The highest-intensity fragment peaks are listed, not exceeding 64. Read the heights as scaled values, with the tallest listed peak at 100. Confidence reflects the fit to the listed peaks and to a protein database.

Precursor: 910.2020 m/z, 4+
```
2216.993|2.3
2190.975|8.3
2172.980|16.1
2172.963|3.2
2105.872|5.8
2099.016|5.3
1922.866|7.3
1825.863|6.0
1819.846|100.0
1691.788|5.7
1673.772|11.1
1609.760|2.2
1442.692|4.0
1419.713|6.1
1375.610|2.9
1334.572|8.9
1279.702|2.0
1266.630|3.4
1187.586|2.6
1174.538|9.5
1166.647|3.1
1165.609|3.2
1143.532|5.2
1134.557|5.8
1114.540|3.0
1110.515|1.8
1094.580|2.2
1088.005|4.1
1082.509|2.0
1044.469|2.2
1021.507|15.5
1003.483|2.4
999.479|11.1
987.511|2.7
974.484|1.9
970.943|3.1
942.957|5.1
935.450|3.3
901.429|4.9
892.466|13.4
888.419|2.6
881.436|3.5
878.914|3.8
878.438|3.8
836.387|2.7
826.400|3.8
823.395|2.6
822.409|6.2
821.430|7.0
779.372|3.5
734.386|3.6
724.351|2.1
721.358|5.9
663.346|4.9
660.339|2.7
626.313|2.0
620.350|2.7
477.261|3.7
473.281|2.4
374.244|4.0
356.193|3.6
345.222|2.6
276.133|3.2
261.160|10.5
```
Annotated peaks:
ion	m/z
b2	261.160
y3	345.222
b3	374.244
y4	473.281
y5	620.350
y6	734.386
y7	821.430
y16++	878.914
b7	881.436
y8	892.466
y17++	942.957
y18++	999.479
y9-H2O	1003.483
y9	1021.507
y21++	1187.586
y13	1419.713
y19	2099.016
Rank 1: FLLYTNENPTAFQTLQLSDPSTIEASNFQVAR and a sodium ion in place of a proton (+21.982 Da), position not fixed by the fragments - good
From protein: Inactive pancreatic lipase-related protein 1 (Pnliprp1, Q5BKQ4); Position in protein: 56-87; Protein's organism: Mus musculus

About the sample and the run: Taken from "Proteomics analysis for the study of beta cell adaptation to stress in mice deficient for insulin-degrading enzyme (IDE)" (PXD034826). Organism: Mus musculus. Islets (~100 per mouse) lysed in RIPA, ethanol-precipitated, reduced/alkylated (TCEP/CAA), trypsin digested; nanoLC on 50 cm C18 column, 180 min gradient, Q Exactive Plus, top-10 data-dependent HCD, triplicate injections. The sample: strain: NOD; material: pancreatic islets. For digestion, trypsin was used. Charge deconvolution was applied to those fragments whose charge was readable.